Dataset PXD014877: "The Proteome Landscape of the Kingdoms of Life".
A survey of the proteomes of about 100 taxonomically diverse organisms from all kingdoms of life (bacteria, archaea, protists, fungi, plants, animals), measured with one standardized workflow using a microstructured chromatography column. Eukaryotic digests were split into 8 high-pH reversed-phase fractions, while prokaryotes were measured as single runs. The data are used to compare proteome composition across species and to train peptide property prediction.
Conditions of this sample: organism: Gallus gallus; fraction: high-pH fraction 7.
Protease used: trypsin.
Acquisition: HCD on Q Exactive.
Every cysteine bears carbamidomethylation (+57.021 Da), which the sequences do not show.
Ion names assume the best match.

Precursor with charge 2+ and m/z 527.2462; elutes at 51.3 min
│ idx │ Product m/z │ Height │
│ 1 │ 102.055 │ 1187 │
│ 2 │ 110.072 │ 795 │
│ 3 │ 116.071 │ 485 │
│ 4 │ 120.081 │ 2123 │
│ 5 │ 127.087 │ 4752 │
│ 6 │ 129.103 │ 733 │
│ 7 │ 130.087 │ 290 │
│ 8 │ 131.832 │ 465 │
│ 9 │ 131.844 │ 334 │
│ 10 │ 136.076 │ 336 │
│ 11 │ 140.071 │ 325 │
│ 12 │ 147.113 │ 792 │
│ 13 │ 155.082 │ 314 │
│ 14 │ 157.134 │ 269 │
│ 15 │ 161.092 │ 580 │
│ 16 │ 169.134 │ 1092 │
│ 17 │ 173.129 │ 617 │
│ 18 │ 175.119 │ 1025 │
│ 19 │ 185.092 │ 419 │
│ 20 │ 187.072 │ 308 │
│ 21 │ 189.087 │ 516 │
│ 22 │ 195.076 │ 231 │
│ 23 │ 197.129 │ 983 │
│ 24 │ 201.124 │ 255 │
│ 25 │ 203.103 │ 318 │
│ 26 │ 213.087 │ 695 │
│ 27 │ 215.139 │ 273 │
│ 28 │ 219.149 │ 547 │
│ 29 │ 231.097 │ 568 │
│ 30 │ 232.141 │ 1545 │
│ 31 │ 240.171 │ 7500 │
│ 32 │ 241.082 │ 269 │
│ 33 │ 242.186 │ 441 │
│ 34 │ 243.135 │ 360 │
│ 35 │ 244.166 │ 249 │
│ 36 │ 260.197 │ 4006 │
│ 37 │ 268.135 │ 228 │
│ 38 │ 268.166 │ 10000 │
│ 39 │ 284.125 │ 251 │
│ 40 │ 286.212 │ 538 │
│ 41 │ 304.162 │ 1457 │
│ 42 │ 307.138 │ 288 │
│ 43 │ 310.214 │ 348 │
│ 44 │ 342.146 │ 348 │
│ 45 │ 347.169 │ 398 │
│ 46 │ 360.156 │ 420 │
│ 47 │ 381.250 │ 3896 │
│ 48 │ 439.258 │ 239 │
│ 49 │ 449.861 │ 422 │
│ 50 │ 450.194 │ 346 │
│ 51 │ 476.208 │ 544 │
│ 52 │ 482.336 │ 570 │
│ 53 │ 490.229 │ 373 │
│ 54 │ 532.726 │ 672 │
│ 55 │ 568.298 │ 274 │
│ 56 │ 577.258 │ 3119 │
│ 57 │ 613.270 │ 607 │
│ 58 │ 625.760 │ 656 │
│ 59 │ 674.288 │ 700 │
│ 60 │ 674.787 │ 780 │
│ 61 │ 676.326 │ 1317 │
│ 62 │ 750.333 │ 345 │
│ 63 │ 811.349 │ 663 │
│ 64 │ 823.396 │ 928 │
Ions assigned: 175.12 -> y(1) +R, 304.16 -> y(2) +E, 490.23 -> y(4) +AD, 577.26 -> y(5) +S, 676.33 -> y(6) +V, 823.40 -> y(7) +F, 231.10 -> b(2) +ET, 750.33 -> b(7), 213.09 -> b(2)-H2O, 360.16 -> b(3)-H2O, 102.06 -> a(1), 203.10 -> a(2), 120.08 -> imm(F)
Leading candidate: ETFVSADER (almost certain, 99%)
Modified residues: none
Formula: C44H68N12O18
Precursor error: +0.4 ppm
Matched intensity: 21%
Bonds covered: 6 of 8
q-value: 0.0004
Neutral mass: 1052.478 Da